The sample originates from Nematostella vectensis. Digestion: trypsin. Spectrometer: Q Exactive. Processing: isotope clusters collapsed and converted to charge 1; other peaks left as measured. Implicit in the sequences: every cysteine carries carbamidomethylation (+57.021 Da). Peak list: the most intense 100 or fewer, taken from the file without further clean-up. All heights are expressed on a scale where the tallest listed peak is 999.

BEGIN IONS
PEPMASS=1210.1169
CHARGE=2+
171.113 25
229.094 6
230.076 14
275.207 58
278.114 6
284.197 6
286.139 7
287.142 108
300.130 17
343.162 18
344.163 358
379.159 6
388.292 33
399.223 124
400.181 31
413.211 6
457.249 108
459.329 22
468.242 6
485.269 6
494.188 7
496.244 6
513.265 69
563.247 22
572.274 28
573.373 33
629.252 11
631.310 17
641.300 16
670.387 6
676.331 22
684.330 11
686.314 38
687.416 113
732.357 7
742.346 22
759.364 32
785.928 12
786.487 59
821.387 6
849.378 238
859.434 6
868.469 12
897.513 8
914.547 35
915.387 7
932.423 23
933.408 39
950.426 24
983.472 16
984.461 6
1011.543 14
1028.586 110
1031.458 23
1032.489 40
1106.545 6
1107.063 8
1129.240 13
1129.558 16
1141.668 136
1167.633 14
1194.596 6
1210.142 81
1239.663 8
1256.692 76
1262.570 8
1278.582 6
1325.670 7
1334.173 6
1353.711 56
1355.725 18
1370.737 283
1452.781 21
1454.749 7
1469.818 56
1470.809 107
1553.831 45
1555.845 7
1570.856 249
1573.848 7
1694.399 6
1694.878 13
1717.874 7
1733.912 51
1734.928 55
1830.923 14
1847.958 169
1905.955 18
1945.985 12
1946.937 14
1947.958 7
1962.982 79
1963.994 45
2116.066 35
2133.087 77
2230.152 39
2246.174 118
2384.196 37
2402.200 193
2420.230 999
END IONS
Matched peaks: 171.113 int LG, 229.094 int NN, 230.076 int DN, 275.207 y2, 278.114 int NY, 284.197 int LGL, 286.139 int GLD, 287.142 b2, 300.130 int NNA, 343.162 int LDN, 344.163 b3, 379.159 int NYT, 388.292 y3, 399.223 int LGLD, 400.181 int GLDN, 413.211 int NNAL, 457.249 b4, 459.329 y4, 494.188 int DNYT, 572.274 b5, 573.373 y5, 670.387 y6-NH3, 686.314 b6, 687.416 y6, 785.928 y14^2, 786.487 y7, 821.387 a7, 849.378 b7, 897.513 y8-NH3, 914.547 y8, 932.423 b8-H2O, 933.408 b8-NH3, 950.426 b8, 1028.586 y9, 1141.668 y10, 1239.663 y11-NH3, 1256.692 y11, 1353.711 y12-NH3, 1370.737 y12, 1452.781 y13-NH3, 1469.818 y13, 1553.831 y14-NH3, 1570.856 y14, 1733.912 y15, 1734.928 y15+i, 1830.923 y16-NH3, 1847.958 y16, 1962.982 y17, 1963.994 y17+i, 2116.066 y19-NH3, 2133.087 y19, 2246.174 y20
ID: [+42.0106]-MLGLDNYTVNDLNQVNNALKK (99%)
Elemental formula: C104H171N29O35S
Monoisotopic mass: 2418.2213 Da
Stretches of unproven order: none